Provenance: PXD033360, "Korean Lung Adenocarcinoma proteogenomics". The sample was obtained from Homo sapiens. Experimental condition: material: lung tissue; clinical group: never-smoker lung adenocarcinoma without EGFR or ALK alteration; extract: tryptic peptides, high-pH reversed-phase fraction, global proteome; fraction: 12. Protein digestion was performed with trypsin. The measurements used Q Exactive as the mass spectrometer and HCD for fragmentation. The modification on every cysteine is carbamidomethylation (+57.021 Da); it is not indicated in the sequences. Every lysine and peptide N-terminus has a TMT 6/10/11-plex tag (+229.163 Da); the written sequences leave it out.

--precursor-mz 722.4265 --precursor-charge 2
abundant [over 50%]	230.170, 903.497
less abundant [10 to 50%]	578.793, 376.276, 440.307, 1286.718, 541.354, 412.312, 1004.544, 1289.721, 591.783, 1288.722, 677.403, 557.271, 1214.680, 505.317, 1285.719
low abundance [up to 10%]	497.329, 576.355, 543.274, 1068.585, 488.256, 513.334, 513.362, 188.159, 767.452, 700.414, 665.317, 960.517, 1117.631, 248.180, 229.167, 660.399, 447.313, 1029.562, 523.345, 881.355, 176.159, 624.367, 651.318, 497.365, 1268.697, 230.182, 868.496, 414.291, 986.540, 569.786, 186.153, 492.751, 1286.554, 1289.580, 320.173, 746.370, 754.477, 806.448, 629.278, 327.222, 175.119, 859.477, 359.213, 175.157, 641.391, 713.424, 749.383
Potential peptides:
1) PITPETAEK, probability 0.99
Precursor mass error: -0.1 ppm | Intensity explained: 56% | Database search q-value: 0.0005 | Order not fixed by the main ion series: none
Fragment assignments:
| m/z | ion |
|---|---|
| 230.170 | tag ion |
| 327.222 | b_1 |
| 376.276 | y_1 |
| 412.312 | a_2 |
| 440.307 | b_2 |
| 505.317 | y_2 |
| 513.362 | a_3 |
| 523.345 | b_3-H2O |
| 541.354 | b_3 |
| 576.355 | y_3 |
| 677.403 | y_4 |
| 713.424 | precursor-H2O^2 |
| 767.452 | b_5 |
| 806.448 | y_5 |
| 868.496 | b_6 |
| 903.497 | y_6 |
| 986.540 | y_7-H2O |
| 1004.544 | y_7 |
| 1068.585 | b_8 |
| 1117.631 | y_8 |